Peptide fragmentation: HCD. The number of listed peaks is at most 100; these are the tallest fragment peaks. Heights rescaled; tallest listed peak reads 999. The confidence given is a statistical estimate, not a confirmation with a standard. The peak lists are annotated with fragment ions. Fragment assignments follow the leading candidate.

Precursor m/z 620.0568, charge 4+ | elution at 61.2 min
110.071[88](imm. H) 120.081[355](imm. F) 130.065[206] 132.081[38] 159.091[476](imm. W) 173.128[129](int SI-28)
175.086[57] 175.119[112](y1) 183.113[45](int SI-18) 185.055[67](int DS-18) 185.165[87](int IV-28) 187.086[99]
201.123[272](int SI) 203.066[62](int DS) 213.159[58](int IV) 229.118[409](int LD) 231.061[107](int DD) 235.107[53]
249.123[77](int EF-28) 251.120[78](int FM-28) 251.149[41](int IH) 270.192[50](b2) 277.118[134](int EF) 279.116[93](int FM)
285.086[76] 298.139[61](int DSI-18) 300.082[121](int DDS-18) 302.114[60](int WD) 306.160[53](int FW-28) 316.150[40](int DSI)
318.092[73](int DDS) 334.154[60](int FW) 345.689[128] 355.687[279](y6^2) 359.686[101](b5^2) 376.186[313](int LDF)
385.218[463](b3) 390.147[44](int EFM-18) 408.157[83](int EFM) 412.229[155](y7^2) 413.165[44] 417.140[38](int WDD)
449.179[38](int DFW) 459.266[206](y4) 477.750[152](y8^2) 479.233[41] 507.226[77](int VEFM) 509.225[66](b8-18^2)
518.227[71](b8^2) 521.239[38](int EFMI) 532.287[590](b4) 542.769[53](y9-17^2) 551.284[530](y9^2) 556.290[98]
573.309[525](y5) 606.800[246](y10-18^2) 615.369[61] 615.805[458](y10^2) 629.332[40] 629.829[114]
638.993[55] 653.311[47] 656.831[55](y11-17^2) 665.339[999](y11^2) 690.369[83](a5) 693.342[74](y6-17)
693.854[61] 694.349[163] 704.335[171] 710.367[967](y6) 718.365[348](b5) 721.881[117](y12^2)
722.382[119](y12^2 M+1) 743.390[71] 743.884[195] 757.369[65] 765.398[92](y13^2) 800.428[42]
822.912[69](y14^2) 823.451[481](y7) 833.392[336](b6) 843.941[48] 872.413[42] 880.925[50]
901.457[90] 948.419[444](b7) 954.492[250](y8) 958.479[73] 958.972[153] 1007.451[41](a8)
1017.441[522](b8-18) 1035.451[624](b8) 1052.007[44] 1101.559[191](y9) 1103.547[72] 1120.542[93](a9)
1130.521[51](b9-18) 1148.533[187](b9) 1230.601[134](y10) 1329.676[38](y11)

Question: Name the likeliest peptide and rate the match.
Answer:
  RLDFWDDSIVEFMIHNGNLR, 99%

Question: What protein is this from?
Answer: Arf-GAP with dual PH domain-containing protein 2 (ADAP2, Q9NPF8), residues 65 to 84.

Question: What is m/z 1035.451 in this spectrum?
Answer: The ion b8 accounts for m/z 1035.451: the first 8 residues (RLDFWDDS), charge 1+.

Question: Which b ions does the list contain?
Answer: b2, b3, b4, b5, b6, b7, b8 and b9.